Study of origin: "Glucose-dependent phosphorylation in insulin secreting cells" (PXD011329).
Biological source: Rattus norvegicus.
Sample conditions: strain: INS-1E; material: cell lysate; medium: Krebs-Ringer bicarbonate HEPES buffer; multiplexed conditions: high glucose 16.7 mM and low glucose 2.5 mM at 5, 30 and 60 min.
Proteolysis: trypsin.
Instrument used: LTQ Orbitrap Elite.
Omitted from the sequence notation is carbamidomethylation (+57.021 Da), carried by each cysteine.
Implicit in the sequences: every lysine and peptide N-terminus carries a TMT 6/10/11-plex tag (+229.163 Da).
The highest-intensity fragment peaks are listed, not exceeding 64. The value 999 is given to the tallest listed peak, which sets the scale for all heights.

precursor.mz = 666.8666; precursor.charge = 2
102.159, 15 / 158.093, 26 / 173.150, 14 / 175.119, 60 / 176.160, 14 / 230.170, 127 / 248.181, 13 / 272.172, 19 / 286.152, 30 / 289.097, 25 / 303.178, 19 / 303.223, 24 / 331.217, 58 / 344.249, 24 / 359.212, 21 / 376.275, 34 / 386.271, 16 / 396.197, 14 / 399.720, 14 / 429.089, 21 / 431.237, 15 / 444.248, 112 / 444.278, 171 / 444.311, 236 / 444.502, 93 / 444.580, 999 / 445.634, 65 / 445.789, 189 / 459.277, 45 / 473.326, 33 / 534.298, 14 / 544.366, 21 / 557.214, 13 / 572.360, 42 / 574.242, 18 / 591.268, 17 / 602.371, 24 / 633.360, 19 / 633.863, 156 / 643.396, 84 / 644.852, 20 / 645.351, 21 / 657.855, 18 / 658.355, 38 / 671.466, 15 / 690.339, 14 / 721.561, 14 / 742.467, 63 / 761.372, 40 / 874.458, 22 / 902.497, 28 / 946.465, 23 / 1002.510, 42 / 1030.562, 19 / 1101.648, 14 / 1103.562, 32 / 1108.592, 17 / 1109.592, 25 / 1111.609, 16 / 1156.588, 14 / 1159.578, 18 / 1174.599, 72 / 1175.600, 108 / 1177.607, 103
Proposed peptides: {"TQLAVCQQR": 0.99}
From protein: Peptidyl-prolyl cis-trans isomerase FKBP4 (Fkbp4, Q9QVC8)
Protein's organism: Rattus norvegicus
Observed mass: 1331.719 Da
Residues the ladder does not order: none
Interpreted peaks:
* 158.093 = y1-NH3+
* 175.119 = y1+
* 230.170 = whole tag
* 286.152 = y2-NH3+
* 303.178 = y2+
* 303.223 = a1+
* 331.217 = b1+
* 431.237 = y3+
* 459.277 = b2+
* 544.366 = a3+
* 572.360 = b3+
* 574.242 = y4-NH3+
* 591.268 = y4+
* 643.396 = b4+
* 657.855 = precursor-H2O++
* 658.355 = precursor-NH3++
* 690.339 = y5+
* 742.467 = b5+
* 761.372 = y6+
* 874.458 = y7+
* 902.497 = b6+
* 1002.510 = y8+
* 1030.562 = b7+